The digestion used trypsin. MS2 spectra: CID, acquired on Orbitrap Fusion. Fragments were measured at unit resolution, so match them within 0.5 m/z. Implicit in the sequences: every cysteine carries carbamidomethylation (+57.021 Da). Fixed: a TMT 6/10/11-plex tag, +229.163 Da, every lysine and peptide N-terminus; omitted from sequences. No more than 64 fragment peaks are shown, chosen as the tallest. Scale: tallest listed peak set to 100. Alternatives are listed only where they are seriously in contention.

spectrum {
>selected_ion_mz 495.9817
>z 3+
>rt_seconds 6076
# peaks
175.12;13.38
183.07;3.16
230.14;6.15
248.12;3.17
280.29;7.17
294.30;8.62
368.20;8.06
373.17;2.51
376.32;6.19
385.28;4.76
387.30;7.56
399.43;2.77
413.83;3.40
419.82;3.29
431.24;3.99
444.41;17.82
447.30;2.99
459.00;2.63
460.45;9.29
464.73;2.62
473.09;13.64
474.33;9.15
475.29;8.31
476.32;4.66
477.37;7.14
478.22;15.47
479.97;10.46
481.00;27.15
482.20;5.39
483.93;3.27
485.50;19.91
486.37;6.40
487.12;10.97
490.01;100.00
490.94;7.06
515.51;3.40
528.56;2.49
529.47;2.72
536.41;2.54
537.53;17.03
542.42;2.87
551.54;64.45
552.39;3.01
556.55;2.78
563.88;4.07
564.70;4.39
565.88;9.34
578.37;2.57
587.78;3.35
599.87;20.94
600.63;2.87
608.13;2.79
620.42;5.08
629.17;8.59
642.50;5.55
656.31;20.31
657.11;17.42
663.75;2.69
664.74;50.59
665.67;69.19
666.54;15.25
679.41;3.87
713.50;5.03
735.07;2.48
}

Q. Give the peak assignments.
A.
- 175.12: y1+
- 385.28: y3+
- 713.50: y6+
- 294.30: b1++
- 444.41: b3++
- 551.54: b5++
- 599.87: b6++
- 656.31: b7++
- 368.20: y3-NH3+
- 490.01: parent-H2O+++

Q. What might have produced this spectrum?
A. KWNTIPLR, good, 95%